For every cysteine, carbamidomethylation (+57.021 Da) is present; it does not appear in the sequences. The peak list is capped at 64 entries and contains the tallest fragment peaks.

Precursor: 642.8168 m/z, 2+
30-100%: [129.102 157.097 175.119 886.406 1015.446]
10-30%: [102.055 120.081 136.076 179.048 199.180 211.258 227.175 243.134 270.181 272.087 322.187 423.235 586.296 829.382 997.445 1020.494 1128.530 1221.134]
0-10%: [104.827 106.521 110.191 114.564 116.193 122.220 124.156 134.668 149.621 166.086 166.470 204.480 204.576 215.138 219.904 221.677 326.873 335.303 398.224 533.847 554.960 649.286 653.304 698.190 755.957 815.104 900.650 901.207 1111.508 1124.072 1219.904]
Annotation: y1 +R at 175.119, y2 +F at 322.187, y3 +T at 423.235, y4 +Y at 586.296, y6 +NE at 829.382, y7 +G at 886.406, y8 +E at 1015.446, y9 +L at 1128.530, b1 +(carb)-L at 157.097, b2 +L at 270.181, y8-H2O at 997.445, y9-NH3 at 1111.508, a1 at 129.102, int. LE-CO at 215.138, int. LE at 243.134, imm(E) at 102.055, imm(F) at 120.081, imm(Y) at 136.076
Proposed sequence: (carb)-LLEGNEYTFR, probability 0.99
Mass error: +3.4 ppm; Backbone bonds with an ion: 8 of 9; Protein's organism: Homo sapiens; Order taken from the database: N5-E6

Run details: Sampled organism(s): Homo sapiens. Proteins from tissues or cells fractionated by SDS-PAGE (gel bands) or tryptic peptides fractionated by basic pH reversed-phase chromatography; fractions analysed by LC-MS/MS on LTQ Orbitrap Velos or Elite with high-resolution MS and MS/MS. Sample details: clinical group: histologically normal; time: adult; material: esophagus; extract: basic reversed-phase peptide fractionation; method: basic reversed-phase fractionation, LTQ Orbitrap Velos; fraction: 11. The proteins had been digested by trypsin. Fragment ions were generated by HCD.